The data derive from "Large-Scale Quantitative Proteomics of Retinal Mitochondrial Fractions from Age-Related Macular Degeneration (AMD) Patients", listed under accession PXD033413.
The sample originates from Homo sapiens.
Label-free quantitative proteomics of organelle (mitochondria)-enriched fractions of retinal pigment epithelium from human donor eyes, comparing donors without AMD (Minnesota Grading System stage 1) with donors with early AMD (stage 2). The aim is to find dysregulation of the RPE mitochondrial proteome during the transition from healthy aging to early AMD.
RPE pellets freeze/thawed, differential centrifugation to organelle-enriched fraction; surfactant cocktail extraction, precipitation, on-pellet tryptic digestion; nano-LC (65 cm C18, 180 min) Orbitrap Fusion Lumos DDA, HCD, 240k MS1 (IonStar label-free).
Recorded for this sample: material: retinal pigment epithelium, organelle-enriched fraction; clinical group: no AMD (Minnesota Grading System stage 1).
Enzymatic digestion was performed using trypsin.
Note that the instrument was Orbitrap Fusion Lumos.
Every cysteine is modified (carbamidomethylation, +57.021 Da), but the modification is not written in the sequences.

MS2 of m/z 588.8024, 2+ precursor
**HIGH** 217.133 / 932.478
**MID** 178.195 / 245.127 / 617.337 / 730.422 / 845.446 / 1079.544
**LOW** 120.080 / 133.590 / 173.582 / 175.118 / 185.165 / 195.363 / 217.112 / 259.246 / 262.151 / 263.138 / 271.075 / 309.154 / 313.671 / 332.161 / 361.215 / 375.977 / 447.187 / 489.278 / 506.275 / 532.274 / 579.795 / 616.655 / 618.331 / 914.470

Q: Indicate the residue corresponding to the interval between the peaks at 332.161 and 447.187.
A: That is a gap of 115.026, so it matches aspartate (D) (residue mass 115.027).

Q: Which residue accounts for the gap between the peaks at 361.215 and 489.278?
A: Delta = 128.063; match: glutamine (Q) (residue mass 128.059).

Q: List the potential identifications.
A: PFSDLQQVSR
Estimated confidence: almost certain, 99%
Competing matches: none

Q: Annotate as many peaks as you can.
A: 120.080 imm F, 175.118 y1, 217.133 a2, 245.127 b2, 262.151 y2, 332.161 b3, 361.215 y3, 447.187 b4, 489.278 y4, 579.795 parent-H2O^2, 617.337 y5, 730.422 y6, 845.446 y7, 914.470 y8-H2O, 932.478 y8, 1079.544 y9